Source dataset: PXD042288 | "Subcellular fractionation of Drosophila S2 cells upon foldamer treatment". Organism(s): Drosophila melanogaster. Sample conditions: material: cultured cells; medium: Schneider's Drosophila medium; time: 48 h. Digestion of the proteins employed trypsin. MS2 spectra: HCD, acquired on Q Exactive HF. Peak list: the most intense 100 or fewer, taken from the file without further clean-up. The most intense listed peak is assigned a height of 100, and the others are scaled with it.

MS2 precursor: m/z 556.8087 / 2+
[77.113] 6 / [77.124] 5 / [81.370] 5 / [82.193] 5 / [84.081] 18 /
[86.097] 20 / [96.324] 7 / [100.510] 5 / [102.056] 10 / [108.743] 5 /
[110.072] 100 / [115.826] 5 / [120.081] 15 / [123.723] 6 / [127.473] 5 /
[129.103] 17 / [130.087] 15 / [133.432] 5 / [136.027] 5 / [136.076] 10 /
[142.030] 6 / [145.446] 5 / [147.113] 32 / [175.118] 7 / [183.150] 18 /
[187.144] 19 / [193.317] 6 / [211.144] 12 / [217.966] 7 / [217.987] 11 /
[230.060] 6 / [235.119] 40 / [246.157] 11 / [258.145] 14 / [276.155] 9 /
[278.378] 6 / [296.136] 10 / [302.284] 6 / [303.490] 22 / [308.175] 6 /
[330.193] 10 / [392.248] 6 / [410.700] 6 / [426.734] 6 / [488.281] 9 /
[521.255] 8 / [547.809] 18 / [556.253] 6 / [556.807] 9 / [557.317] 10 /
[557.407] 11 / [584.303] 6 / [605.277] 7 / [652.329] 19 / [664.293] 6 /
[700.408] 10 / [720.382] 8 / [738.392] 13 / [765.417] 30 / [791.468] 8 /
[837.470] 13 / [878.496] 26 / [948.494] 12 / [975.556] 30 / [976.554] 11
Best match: HPLIYNVEK (confident)
Modified residues: none
Elemental formula: C52H81N13O14
Theoretical neutral mass: 1111.6026 Da
Error: +0.2 ppm
Intensity explained: 65%
Backbone bonds with an ion: 7 of 8
Protein: Cullin-4A (Cul4, Q5BI50)
Species: Drosophila melanogaster
Neutral mass: 1111.603 Da
Marked peaks:
immonium K-NH3: 84.08
immonium L/I: 86.10
immonium E: 102.06
immonium H: 110.07
y1-H2O: 129.10
y1-NH3: 130.09
immonium Y: 136.08
y1: 147.11
internal-PL-CO: 183.15
internal-PL: 211.14
b2: 235.12
y2-H2O: 258.15
y2: 276.16
b3-H2O: 330.19
y8²⁺: 488.28
precursor-H2O²⁺: 547.81
precursor²⁺: 556.81
y5: 652.33
internal-PLIYNV: 700.41
b6-H2O: 720.38
b6: 738.39
y6: 765.42
b7: 837.47
y7: 878.50
b8-H2O: 948.49
y8: 975.56
y8 M+1: 976.55